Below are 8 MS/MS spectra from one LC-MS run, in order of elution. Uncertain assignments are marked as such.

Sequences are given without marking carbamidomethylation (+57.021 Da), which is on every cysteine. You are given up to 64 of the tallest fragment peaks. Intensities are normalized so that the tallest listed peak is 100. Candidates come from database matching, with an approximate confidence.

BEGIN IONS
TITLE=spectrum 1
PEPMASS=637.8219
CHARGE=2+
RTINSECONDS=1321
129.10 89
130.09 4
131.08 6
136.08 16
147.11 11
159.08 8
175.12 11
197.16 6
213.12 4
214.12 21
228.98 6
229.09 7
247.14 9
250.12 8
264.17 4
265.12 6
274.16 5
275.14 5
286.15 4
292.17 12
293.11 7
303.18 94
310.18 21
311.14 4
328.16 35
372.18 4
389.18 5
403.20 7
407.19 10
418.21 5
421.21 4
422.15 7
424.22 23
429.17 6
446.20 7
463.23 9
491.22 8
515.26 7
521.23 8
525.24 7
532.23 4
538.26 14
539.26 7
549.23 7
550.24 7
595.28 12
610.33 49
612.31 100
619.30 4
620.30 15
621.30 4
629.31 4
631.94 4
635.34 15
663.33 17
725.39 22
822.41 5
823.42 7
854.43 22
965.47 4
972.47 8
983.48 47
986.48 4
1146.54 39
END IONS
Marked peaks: nothing assigned
Candidate: no peptide assigned

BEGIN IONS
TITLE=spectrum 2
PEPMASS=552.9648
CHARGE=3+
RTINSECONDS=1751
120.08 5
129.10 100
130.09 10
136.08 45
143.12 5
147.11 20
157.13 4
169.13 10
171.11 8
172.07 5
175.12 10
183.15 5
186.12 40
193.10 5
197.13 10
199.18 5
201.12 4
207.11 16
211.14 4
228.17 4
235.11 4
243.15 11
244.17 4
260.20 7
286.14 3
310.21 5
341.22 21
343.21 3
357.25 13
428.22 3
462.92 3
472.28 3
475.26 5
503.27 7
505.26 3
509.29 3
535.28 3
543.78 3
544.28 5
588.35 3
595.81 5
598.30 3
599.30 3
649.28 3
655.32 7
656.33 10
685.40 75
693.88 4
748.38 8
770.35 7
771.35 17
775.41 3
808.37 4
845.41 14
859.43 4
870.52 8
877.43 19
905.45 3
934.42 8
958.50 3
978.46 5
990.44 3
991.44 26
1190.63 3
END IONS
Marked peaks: 129.10 -> y1-H2O, 130.09 -> y1-NH3, 147.11 -> y1, 172.07 -> b3, 186.12 -> y2-H2O, 428.22 -> y4, 595.81 -> y11^2, 693.88 -> y13^2, 808.37 -> y7, 1190.63 -> y11
Candidate: GGGVPVLVAVHQN[Deamidated]HSGK
Posterior probability: 50%
Competing matches: GGGVPVLVAVHQ[Deamidated]NHSGK 30%

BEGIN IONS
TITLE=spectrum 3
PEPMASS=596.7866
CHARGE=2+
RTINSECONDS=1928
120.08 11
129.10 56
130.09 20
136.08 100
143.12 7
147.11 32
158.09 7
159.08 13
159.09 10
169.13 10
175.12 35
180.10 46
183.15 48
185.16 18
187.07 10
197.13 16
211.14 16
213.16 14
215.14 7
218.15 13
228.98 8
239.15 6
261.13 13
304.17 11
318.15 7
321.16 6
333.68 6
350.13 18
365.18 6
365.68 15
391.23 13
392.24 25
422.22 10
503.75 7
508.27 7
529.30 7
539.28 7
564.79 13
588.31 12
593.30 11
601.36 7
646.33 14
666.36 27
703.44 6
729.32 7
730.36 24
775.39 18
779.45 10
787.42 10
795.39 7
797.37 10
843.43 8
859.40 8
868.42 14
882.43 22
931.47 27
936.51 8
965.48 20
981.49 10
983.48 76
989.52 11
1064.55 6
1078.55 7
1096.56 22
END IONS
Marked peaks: nothing assigned
Candidate: no confident match

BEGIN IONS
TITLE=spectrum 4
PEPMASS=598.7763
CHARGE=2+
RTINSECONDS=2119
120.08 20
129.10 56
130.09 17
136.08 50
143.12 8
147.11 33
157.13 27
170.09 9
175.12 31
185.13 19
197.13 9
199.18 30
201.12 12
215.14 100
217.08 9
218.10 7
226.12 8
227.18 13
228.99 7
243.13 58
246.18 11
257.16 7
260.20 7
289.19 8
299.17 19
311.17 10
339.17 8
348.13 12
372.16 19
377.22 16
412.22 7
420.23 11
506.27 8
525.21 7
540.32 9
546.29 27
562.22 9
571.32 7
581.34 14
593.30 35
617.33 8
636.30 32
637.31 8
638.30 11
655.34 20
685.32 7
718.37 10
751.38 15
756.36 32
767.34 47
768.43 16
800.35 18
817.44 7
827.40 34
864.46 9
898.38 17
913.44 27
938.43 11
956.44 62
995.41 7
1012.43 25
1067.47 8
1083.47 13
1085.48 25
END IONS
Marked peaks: nothing assigned
Candidate: no confident match

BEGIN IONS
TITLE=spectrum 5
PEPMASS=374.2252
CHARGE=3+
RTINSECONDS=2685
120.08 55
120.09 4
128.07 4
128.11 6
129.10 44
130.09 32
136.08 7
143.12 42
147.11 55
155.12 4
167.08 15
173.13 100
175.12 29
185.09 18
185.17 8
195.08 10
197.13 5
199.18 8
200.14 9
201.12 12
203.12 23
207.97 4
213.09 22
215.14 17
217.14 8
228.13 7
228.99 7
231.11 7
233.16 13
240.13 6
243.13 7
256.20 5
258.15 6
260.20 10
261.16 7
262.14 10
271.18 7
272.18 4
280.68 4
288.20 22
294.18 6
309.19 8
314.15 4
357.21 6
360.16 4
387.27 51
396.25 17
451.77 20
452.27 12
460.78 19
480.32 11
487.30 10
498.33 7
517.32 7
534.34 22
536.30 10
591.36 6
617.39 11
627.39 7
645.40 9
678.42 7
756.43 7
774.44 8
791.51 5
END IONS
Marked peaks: 120.08 -> F immonium, 129.10 -> y1-H2O, 130.09 -> y1-NH3, 147.11 -> y1, 173.13 -> a2, 201.12 -> b2, 258.15 -> y2-H2O, 396.25 -> y6^2, 451.77 -> y7-H2O^2, 452.27 -> y7-NH3^2, 460.78 -> y7^2, 498.33 -> internal LELK[Methyl], 517.32 -> y8^2, 536.30 -> y4, 678.42 -> y5, 791.51 -> y6
Candidate: SLELK[Methyl]LFEK
Posterior probability: 90%
Competing matches: none close
Matched intensity: 44%
Cleavages seen: 6 of 8
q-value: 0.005

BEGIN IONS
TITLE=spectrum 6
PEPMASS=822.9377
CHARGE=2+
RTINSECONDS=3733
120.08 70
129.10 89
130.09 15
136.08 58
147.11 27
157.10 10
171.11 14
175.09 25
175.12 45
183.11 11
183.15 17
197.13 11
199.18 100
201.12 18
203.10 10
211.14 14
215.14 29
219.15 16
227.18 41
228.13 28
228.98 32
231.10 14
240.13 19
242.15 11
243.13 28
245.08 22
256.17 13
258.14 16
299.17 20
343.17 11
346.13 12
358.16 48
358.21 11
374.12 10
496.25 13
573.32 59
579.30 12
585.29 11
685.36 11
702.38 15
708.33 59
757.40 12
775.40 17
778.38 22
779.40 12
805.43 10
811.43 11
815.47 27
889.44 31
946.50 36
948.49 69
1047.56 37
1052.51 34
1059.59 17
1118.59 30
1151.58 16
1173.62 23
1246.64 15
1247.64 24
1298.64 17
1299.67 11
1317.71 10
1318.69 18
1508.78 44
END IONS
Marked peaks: 120.08 -> F immonium, 129.10 -> a2, 157.10 -> b2, 175.12 -> y1, 228.13 -> internal GVA, 242.15 -> internal VAA, 256.17 -> b3, 299.17 -> internal GVAA, 778.38 -> y7, 948.49 -> y9, 1047.56 -> y10, 1118.59 -> y11, 1247.64 -> y12
Candidate: VGVAAQ[Deamidated]AVGIAQGAFER
Posterior probability: 99%
Competing matches: none close
Matched intensity: 29%
Cleavages seen: 8 of 16
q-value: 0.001

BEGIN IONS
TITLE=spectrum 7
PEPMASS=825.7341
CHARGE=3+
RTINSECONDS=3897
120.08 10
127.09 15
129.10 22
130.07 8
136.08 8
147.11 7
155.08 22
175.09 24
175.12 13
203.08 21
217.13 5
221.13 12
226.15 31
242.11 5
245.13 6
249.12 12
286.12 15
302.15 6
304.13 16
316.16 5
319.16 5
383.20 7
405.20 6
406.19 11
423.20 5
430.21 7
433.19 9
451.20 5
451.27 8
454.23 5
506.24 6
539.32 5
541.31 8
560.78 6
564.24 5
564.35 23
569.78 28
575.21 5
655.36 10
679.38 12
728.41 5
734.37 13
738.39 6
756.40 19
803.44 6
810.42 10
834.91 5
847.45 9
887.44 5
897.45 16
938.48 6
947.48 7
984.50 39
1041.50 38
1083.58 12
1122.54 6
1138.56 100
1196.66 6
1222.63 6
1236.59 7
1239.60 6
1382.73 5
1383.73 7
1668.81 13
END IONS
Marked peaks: nothing assigned
Candidate: none found

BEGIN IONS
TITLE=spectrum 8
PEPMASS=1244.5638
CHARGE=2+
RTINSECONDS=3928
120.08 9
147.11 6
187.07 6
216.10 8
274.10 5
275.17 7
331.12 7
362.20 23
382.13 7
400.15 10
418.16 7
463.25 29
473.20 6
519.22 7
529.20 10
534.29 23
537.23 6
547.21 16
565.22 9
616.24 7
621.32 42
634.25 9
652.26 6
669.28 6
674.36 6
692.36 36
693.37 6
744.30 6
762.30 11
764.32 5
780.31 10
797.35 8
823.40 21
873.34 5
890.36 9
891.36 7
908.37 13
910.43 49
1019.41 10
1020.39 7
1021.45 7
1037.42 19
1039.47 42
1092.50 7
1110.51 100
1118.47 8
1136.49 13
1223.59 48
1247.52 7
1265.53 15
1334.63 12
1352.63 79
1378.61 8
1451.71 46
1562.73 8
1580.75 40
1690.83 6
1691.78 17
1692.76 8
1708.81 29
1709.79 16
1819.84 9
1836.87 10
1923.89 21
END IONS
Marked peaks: nothing assigned
Candidate: none found

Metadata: The sample: organism: Metallosphaera javensis and Candidatus Micrarchaeota ARM-1; material: whole cells; treatment: co-culture with symbiont ARM-1. The protease used was trypsin. Instrument and fragmentation method: Orbitrap Exploris 480, HCD.